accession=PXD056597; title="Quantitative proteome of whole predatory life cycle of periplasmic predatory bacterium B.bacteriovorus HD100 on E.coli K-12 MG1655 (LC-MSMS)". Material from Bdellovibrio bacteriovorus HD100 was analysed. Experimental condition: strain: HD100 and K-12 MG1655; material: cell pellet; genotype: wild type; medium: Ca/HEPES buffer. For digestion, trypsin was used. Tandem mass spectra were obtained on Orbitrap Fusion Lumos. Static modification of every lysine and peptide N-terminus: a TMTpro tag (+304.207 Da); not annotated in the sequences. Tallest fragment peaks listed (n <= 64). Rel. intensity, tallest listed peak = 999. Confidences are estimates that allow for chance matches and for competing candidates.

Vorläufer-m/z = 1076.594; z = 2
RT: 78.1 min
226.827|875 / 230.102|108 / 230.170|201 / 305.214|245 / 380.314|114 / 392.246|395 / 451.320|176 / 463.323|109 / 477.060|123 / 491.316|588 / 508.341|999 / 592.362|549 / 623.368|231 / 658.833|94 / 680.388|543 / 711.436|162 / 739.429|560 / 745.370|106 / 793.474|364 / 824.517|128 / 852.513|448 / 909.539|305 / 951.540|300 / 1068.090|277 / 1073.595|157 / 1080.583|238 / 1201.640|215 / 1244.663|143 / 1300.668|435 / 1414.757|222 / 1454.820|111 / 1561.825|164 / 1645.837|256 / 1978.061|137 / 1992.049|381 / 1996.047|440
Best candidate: SVTFLGYEGTIGDGK
Estimated probability: 99%
Chemical formula: C85[13C]14H156N18[15N]4O30
Calculated monoisotopic mass: 2151.1709 Da
Backbone bonds with an ion: 13 of 14
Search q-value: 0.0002
From protein: Alanine--tRNA ligase (alaS, P61698)
Identified fragments:
  451.320 y1 +K
  508.341 y2 +G
  623.368 y3 +D
  680.388 y4 +G
  793.474 y5 +I
  951.540 y7 +GT
  1080.583 y8 +E
  1300.668 y10 +GY
  392.246 b1 +S
  491.316 b2 +V
  592.362 b3 +T
  739.429 b4 +F
  852.513 b5 +L
  909.539 b6 +G
  1201.640 b8 +YE
  463.323 a2
  711.436 a4
  824.517 a5
  305.214 intact tag